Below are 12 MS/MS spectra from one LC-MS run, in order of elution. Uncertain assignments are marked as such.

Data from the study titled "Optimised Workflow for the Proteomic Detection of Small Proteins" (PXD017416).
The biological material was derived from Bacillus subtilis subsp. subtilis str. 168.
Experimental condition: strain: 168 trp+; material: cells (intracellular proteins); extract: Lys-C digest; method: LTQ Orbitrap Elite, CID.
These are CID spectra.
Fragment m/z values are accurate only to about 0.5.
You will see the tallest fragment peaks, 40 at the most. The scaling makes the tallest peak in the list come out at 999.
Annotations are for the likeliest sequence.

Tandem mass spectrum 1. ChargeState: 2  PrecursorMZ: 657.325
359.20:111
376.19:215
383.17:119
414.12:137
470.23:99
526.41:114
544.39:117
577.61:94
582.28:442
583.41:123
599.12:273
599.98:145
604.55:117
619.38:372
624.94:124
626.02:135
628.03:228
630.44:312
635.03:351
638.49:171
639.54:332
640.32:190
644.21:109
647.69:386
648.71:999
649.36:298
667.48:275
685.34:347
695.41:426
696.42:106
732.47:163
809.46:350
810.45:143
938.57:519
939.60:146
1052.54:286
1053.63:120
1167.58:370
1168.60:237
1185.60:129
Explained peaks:
359.20	y3-NH3
376.19	y3
383.17	b3
582.28	b5
583.41	b5 iso1
619.38	y5
648.71	precursor-H2O++
695.41	b6
696.42	b6 iso1
732.47	y6
809.46	b7
810.45	b7 iso1
938.57	b8
939.60	b8 iso1
1052.54	b9
1053.63	b9 iso1
1167.58	b10
1168.60	b10 iso1
Proposed peptide: [Delta:H(2)C(2)]-RAEAQINENDK
Conf.: 0.60
Competing matches: -

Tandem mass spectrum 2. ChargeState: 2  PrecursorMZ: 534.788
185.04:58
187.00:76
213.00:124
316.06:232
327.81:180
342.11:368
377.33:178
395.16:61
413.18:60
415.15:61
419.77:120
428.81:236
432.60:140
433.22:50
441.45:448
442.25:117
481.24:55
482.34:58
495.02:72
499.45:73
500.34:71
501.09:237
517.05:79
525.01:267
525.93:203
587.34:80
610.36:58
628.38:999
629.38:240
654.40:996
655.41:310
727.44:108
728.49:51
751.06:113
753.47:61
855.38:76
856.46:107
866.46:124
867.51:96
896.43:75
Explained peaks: none
Proposed peptide: no confident match

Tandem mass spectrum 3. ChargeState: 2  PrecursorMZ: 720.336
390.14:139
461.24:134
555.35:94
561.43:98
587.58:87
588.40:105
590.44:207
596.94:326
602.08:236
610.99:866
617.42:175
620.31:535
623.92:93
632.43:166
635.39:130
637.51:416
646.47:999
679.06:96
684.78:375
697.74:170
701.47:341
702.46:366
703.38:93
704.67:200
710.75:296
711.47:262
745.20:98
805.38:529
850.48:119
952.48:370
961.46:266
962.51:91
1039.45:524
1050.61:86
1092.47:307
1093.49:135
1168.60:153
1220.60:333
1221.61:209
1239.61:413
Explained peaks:
390.14	y3
461.24	y4
590.44	y5
617.42	b6-H2O
620.31	y11++
635.39	b6
711.47	precursor-H2O++
805.38	y7
850.48	b8
952.48	y8
961.46	b9-H2O
962.51	b9-H2O iso1
1039.45	y9
1050.61	b10
1168.60	y10
1239.61	y11
Proposed peptide: TVAESFSQEAAD[Carbamidomethyl]K
Conf.: 0.70
Competing matches: -

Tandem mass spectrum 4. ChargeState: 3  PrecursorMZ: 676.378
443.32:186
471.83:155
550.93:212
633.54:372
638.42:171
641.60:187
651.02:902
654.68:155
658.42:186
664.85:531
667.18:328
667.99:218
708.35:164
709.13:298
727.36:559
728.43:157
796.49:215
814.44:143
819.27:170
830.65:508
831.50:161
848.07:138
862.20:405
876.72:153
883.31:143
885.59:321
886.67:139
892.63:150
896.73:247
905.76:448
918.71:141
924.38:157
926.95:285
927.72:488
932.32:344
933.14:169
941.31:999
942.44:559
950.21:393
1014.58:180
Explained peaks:
443.32	y8++
471.83	y9++
550.93	y11++
633.54	y18+++
651.02	y13++
658.42	y6-NH3
708.35	y14++
727.36	b6
728.43	b6 iso1
796.49	b15-H2O++ or b7-H2O
814.44	b7
862.20	b16++
885.59	y8
886.67	y8 iso1
892.63	y17++
896.73	b17-H2O++
905.76	b17++
941.31	b18++
1014.58	b9
Proposed peptide: ENIRVN[Deamidated]SISAGPIRTLSAK
Conf.: 0.95
Competing matches: -

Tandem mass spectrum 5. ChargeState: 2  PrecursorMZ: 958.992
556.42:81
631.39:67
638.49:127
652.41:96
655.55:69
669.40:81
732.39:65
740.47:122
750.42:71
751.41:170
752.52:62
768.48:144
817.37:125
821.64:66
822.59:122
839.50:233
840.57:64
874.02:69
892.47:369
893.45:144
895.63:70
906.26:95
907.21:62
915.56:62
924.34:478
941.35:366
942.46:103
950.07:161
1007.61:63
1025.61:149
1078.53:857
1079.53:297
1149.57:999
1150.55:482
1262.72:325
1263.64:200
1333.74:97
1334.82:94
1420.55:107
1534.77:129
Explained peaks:
556.42	a6
631.39	y6
638.49	b7-NH3
655.55	b7
732.39	y7
740.47	a8
750.42	b8-H2O
751.41	b8-NH3
752.52	b8-NH3 iso1
768.48	b8
817.37	y16++
821.64	b9-H2O
822.59	b9-NH3
839.50	b9
840.57	b9 iso1
874.02	y17++
892.47	y8
893.45	y8 iso1
950.07	precursor-H2O++
1007.61	b11-H2O
1025.61	b11
1078.53	y10
1079.53	y10 iso1
1149.57	y11
1150.55	y11 iso1
1262.72	y12
1263.64	y12 iso1
1333.74	y13
1334.82	y13 iso1
1534.77	y15
Proposed peptide: AVIVNSAIAN[Deamidated]AC[Carbamidomethyl]TGEQGLK
Conf.: 0.95
Competing matches: -

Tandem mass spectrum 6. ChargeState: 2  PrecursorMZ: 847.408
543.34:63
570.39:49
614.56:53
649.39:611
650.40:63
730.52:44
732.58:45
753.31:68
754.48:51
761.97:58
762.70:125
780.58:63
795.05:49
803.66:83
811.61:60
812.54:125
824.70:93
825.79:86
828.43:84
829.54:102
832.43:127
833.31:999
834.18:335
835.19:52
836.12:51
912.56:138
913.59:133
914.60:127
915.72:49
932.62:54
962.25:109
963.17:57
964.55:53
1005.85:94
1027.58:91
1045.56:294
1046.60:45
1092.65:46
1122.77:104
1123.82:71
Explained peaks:
649.39	y5
650.40	y5 iso1
730.52	b7
762.70	y6
833.31	y7
834.18	y7 iso1
932.62	b9
964.55	y8
1027.58	b10-H2O
1045.56	b10
1046.60	b10 iso1
1092.65	y9
Proposed peptide: LSDSAQQMAIPEFEK
Conf.: 0.90
Competing matches: -

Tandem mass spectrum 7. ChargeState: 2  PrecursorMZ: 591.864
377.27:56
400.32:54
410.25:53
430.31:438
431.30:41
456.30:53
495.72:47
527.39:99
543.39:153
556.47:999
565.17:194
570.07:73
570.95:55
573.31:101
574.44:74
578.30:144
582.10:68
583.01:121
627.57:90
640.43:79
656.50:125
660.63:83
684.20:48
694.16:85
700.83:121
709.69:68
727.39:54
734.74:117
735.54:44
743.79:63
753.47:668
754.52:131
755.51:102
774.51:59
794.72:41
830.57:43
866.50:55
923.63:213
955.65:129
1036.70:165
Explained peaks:
430.31	y4
431.30	y4 iso1
527.39	y5-H2O
543.39	y10++
583.01	precursor-H2O++
753.47	b7
754.52	b7 iso1
830.57	y8
866.50	b8
923.63	b9
1036.70	b10
Proposed peptide: [Delta:H(2)C(2)]-AVRALTDLGIK
Conf.: 0.70
Competing matches: -

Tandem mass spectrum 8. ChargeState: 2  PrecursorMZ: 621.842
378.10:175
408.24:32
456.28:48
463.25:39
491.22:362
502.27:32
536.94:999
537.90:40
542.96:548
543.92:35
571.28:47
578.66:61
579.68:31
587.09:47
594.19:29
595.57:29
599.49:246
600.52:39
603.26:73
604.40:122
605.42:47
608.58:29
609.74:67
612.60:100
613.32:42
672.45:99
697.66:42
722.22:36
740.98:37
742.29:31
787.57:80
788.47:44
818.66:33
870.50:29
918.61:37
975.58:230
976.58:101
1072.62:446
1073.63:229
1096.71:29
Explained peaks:
456.28	b4
502.27	y4
536.94	y10++
571.28	b5
612.60	precursor-H2O++
672.45	y6
787.57	y7
788.47	y7 iso1
870.50	b8
918.61	y8
975.58	y9
976.58	y9 iso1
1072.62	y10
1073.63	y10 iso1
1096.71	b10
Proposed peptide: [Carbamidomethyl]-IPGMDGIEILK
Conf.: 0.90
Competing matches: -

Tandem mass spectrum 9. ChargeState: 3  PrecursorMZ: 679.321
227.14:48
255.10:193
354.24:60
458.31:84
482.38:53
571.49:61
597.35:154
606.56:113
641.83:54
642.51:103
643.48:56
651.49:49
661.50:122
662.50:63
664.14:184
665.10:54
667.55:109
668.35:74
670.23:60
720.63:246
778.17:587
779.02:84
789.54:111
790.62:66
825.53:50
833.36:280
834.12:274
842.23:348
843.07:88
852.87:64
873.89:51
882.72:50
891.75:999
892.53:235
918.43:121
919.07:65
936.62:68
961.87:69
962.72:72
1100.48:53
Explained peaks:
227.14	a2
255.10	b2
458.31	y4
482.38	b4
571.49	y5
597.35	b5
606.56	y10++
642.51	y6
643.48	y6 iso1
664.14	y11++
720.63	y12++
778.17	y13++
789.54	y7
790.62	y7 iso1
825.53	b7
842.23	y14++
891.75	y15++
936.62	y8
1100.48	b9
Proposed peptide: [Delta:H(2)C(2)]-IDVQDLDC[Carbamidomethyl]DFFALSSHK
Conf.: 0.85
Competing matches: -

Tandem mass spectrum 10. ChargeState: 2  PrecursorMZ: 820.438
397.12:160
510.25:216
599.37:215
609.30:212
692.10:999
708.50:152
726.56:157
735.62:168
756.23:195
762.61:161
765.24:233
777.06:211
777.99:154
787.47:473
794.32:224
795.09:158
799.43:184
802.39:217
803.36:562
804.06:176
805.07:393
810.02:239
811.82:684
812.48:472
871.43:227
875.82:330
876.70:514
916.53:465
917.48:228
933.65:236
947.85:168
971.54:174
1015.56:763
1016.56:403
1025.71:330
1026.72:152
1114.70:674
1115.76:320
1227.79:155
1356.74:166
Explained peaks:
692.10	y12++
762.61	b7
811.82	precursor-H2O++
1025.71	y9
1026.72	y9 iso1
Proposed peptide: GAEPLFFLDYLAVGK
Conf.: 0.25
Competing matches: -

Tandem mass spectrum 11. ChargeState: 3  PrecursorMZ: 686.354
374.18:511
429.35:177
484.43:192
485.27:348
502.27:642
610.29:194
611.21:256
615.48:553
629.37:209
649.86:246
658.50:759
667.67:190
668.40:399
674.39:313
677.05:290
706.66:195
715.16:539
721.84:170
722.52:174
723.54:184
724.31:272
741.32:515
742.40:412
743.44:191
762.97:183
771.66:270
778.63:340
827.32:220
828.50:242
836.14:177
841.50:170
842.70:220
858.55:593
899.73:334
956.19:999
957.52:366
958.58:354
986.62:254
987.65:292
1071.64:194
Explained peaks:
374.18	y3
484.43	y4-H2O
502.27	y4
615.48	y5
629.37	b6
658.50	y11++
715.16	y12++
721.84	b13++
771.66	y13++
778.63	b14++
836.14	y14++
841.50	y7-NH3
842.70	b15++
858.55	y7
899.73	b16++
956.19	b17++
986.62	y8
1071.64	b10
Proposed peptide: EGAEQ[Deamidated]IISEIQN[Deamidated]QLQNLK
Conf.: 0.40
Competing matches: EGAEQIISEIQ[Deamidated]N[Deamidated]QLQNLK (0.25); EGAEQ[Deamidated]IISEIQNQ[Deamidated]LQNLK (0.10); EGAEQIISEIQ[Deamidated]NQ[Deamidated]LQNLK (0.05)

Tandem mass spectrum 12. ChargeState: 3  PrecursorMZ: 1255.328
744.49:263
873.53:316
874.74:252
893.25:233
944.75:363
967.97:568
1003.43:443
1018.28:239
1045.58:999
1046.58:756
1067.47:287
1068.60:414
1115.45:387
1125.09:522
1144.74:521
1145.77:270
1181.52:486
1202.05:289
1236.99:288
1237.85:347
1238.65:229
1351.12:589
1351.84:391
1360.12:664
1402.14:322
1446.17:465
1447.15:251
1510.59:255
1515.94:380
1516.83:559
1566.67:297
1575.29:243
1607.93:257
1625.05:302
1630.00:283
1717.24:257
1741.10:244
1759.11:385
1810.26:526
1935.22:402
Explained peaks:
744.49	y7
873.53	y8
944.75	y9
967.97	b19++
1003.43	b20++
1045.58	y10
1046.58	y10 iso1
1125.09	b22++
1144.74	y11
1145.77	y11 iso1
1360.12	b26++
1402.14	y13 or b27-H2O++
1446.17	b28++
1516.83	y14
1566.67	b30-H2O++
1575.29	b30++
1607.93	b16
1625.05	b31++
1630.00	y15
1717.24	b33++
1741.10	y16-H2O
1759.11	y16
1935.22	b19
Proposed peptide: LN[Deamidated]GGAMRVPTPNVSLVDLVAELN[Deamidated]QEVTAEEVNAALK
Conf.: 0.35
Competing matches: LN[Deamidated]GGAMRVPTPNVSLVDLVAELNQ[Deamidated]EVTAEEVNAALK (0.30); LNGGAMRVPTPN[Deamidated]VSLVDLVAELN[Deamidated]QEVTAEEVNAALK (0.05); LNGGAMRVPTPN[Deamidated]VSLVDLVAELNQ[Deamidated]EVTAEEVNAALK (0.05)